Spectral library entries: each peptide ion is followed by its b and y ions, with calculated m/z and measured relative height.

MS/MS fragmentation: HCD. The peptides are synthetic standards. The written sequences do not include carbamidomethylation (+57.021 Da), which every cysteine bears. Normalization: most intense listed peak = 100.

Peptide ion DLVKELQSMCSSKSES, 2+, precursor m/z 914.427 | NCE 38
* 1243.5293 4.5 = y11
* 1002.3867 9.3 = y9
* 915.3546 4.3 = y8
* 913.4989 4.1 = b8
* 826.4669 3.8 = b7
* 784.3141 9.0 = y7
* 698.4083 11.0 = b6
* 624.2835 9.9 = y6
* 585.3243 31.6 = b5
* 537.2515 9.6 = y5
* 456.2816 3.0 = b4
* 450.2195 18.8 = y4
* 328.1867 21.8 = b3
* 229.1183 100.0 = b2
* 106.0499 6.0 = y1

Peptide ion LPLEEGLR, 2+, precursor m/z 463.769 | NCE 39
* 813.4465 37.2 = y7
* 716.3937 100.0 = y6
* 603.3097 98.7 = y5
* 474.2671 42.6 = y4
* 407.2269 37.1 = y7++
* 345.2245 31.2 = y3
* 324.2282 1.4 = b3
* 288.2030 1.7 = y2
* 211.1441 39.2 = b2
* 175.1190 34.3 = y1

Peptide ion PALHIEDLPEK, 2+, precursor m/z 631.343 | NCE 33
* 1164.6259 4.7 = y10
* 1115.5731 10.2 = b10
* 1093.5887 10.4 = y9
* 986.5306 2.3 = b9
* 980.5048 35.6 = y8
* 889.4778 42.0 = b8
* 843.4458 47.3 = y7
* 776.3937 54.8 = b7
* 730.3618 31.7 = y6
* 661.3668 9.2 = b6
* 601.3192 11.1 = y5
* 582.8166 19.5 = y10++
* 558.2902 1.1 = b10++
* 547.2980 24.8 = y9++
* 532.3242 22.1 = b5
* 493.7689 2.4 = b9++
* 490.7560 51.2 = y8++
* 486.2922 60.9 = y4
* 445.2425 5.5 = b8++
* 419.2401 44.6 = b4
* 388.7005 10.7 = b7++
* 373.2082 100.0 = y3
* 331.1870 0.8 = b6++
* 282.1812 20.5 = b3
* 276.1554 14.0 = y2
* 169.0972 68.6 = b2
* 147.1128 59.7 = y1

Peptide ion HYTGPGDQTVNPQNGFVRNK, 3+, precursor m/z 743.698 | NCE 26
* 1173.6123 20.5 = y10
* 1170.5175 21.0 = b11
* 1059.5695 37.7 = y9
* 1056.4745 16.3 = b10
* 1046.5139 34.0 = y19++
* 984.9692 2.8 = b18++
* 964.9823 100.0 = y18++
* 957.4061 18.7 = b9
* 914.4584 17.5 = y17++
* 885.9478 11.6 = y16++
* 856.3584 8.2 = b8
* 834.4581 13.7 = y7
* 751.3972 11.3 = y13++
* 728.2998 8.0 = b7
* 720.4152 8.8 = y6
* 587.3098 21.0 = y10++
* 530.2883 46.7 = y9++
* 479.2067 16.0 = b9++
* 459.1987 4.6 = b4
* 417.2568 3.8 = y3
* 402.1772 8.0 = b3
* 364.6536 3.9 = b7++
* 301.1295 58.2 = b2
* 147.1128 3.5 = y1

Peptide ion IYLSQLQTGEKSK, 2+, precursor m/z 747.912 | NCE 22
* 1348.7107 4.0 = b12
* 1218.6688 42.3 = y11
* 1133.5837 10.7 = b10
* 1105.5848 61.2 = y10
* 1018.5527 15.4 = y9
* 947.5197 4.1 = b8
* 890.4942 31.0 = y8
* 846.4720 5.4 = b7
* 777.4101 24.5 = y7
* 718.4134 10.0 = b6
* 691.3698 40.5 = y12++
* 649.3515 19.1 = y6
* 609.8381 100.0 = y11++
* 605.3293 12.3 = b5
* 553.2960 30.0 = y10++
* 548.3038 9.9 = y5
* 390.2387 14.3 = b3
* 362.2398 12.1 = y3
* 277.1547 53.6 = b2
* 234.1448 10.2 = y2
* 147.1128 5.5 = y1

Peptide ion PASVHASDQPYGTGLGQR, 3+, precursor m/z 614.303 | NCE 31
* 1191.5753 2.1 = y11
* 1076.5483 4.5 = y10
* 948.4897 32.9 = y9
* 893.4112 49.6 = b9
* 872.4241 4.6 = y17++
* 851.4370 31.1 = y8
* 836.9055 3.8 = y16++
* 765.3526 16.6 = b8
* 743.8553 4.2 = y14++
* 688.3737 100.0 = y7
* 675.3259 2.9 = y13++
* 650.3256 4.4 = b7
* 631.3522 21.9 = y6
* 577.2673 2.5 = b11++
* 530.3045 33.6 = y5
* 495.7356 18.2 = b10++
* 492.2565 10.2 = b5
* 474.7485 45.5 = y9++
* 473.2831 7.0 = y4
* 447.2092 53.8 = b9++
* 383.1799 20.9 = b8++
* 360.1990 17.5 = y3
* 355.1976 3.1 = b4
* 325.6665 4.1 = b7++
* 282.1505 6.3 = b6++
* 256.1292 6.8 = b3
* 246.6319 5.9 = b5++
* 175.1190 11.9 = y1
* 169.0972 16.8 = b2

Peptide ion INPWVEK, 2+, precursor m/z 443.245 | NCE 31
* 772.3988 17.9 = y6
* 658.3559 100.0 = y5
* 561.3031 16.5 = y4
* 386.7030 0.5 = y6++
* 375.2238 27.7 = y3
* 329.6816 28.7 = y5++
* 276.1554 8.5 = y2
* 228.1343 24.9 = b2
* 147.1128 7.6 = y1

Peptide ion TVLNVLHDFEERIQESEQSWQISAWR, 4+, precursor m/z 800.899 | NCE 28
* 1297.6423 0.9 = b11
* 1285.1195 5.6 = b21++
* 1281.0939 0.8 = y20++
* 1221.0902 6.9 = b20++
* 1212.5643 6.4 = y19++
* 1168.5997 1.4 = b10
* 1161.5800 1.4 = y9
* 1155.0509 0.6 = y18++
* 1128.0505 26.3 = b19++
* 1084.5345 19.9 = b18++
* 1039.5571 0.8 = b9
* 1033.5214 8.5 = y8
* 1020.5052 17.5 = b17++
* 1000.8248 2.8 = y24+++
* 963.1301 0.6 = y23+++
* 955.9839 5.9 = b16++
* 946.4894 10.7 = y7
* 912.4680 9.3 = b15++
* 894.7768 0.8 = b22+++
* 892.4887 2.3 = b8
* 857.0821 0.5 = b21+++
* 854.3983 0.5 = y20+++
* 847.9467 6.3 = b14++
* 814.3959 0.9 = b20+++
* 808.7120 4.5 = y19+++
* 783.9174 2.8 = b13++
* 777.4617 2.2 = b7
* 760.4100 56.7 = y6
* 752.3694 4.1 = b19+++
* 727.3754 1.9 = b12++
* 723.3588 0.4 = b18+++
* 680.6726 0.7 = b17+++
* 649.3248 0.4 = b11++
* 640.4028 1.7 = b6
* 637.6584 0.5 = b16+++
* 632.3515 82.4 = y5
* 608.6477 0.6 = b15+++
* 584.8035 0.4 = b10++
* 581.2936 0.8 = y9++
* 527.3188 6.4 = b5
* 519.2674 100.0 = y4
* 517.2643 0.5 = y8++
* 473.7483 4.8 = y7++
* 432.2354 21.7 = y3
* 428.2504 4.9 = b4
* 380.7086 3.4 = y6++
* 361.1983 14.7 = y2
* 316.6794 3.9 = y5++
* 314.2074 3.8 = b3
* 260.1373 1.7 = y4++
* 201.1234 27.6 = b2
* 175.1190 15.4 = y1

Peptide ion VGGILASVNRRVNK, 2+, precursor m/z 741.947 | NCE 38
* 1043.6068 8.6 = y9
* 668.8940 39.5 = b13++
* 611.8726 8.7 = b12++
* 562.3384 28.3 = b11++
* 516.3253 15.1 = y4
* 511.3239 7.9 = b6
* 440.2867 15.1 = b5
* 327.2027 53.9 = b4
* 261.1557 21.6 = y2
* 214.1186 100.0 = b3
* 157.0972 24.2 = b2
* 147.1128 30.2 = y1

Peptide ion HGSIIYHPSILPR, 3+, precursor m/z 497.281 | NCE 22
* 982.5469 0.6 = y8
* 819.4835 1.1 = y7
* 808.4100 11.4 = b7
* 682.4246 36.9 = y6
* 676.8879 16.2 = y12++
* 671.3511 17.1 = b6
* 648.3771 7.1 = y11++
* 609.8351 1.7 = b11++
* 604.8611 1.8 = y10++
* 585.3719 4.4 = y5
* 553.2931 0.8 = b10++
* 548.3191 1.3 = y9++
* 508.2878 3.3 = b5
* 498.3398 3.1 = y4
* 496.7511 100.0 = b9++
* 453.2350 1.8 = b8++
* 410.2454 4.5 = y7++
* 404.7086 36.3 = b7++
* 395.2037 1.1 = b4
* 385.2558 0.9 = y3
* 341.7159 40.7 = y6++
* 282.1197 0.9 = b3
* 272.1717 0.8 = y2
* 195.0876 3.7 = b2
* 175.1190 0.4 = y1

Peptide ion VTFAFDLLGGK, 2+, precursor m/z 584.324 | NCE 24
* 1068.5724 19.8 = y10
* 967.5247 100.0 = y9
* 907.4924 0.7 = b8
* 820.4564 38.4 = y8
* 794.4083 0.8 = b7
* 749.4192 36.2 = y7
* 681.3243 1.2 = b6
* 602.3508 10.8 = y6
* 566.2973 1.5 = b5
* 534.7899 9.7 = y10++
* 487.3239 5.9 = y5
* 484.2660 20.7 = y9++
* 419.2289 6.5 = b4
* 375.2133 0.9 = y7++
* 374.2398 5.2 = y4
* 348.1918 5.4 = b3
* 261.1557 7.6 = y3
* 204.1343 1.5 = y2
* 201.1234 41.0 = b2
* 147.1128 0.7 = y1

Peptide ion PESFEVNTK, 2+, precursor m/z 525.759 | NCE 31
* 953.4575 45.4 = y8
* 904.4047 0.8 = b8
* 824.4149 100.0 = y7
* 803.3570 2.6 = b7
* 737.3828 16.3 = y6
* 689.3141 5.2 = b6
* 590.2457 5.2 = b5
* 461.2718 19.8 = y4
* 461.2031 3.1 = b4
* 369.1951 0.5 = y6++
* 362.2034 22.0 = y3
* 314.1347 20.5 = b3
* 248.1605 12.2 = y2
* 227.1026 84.3 = b2
* 147.1128 12.6 = y1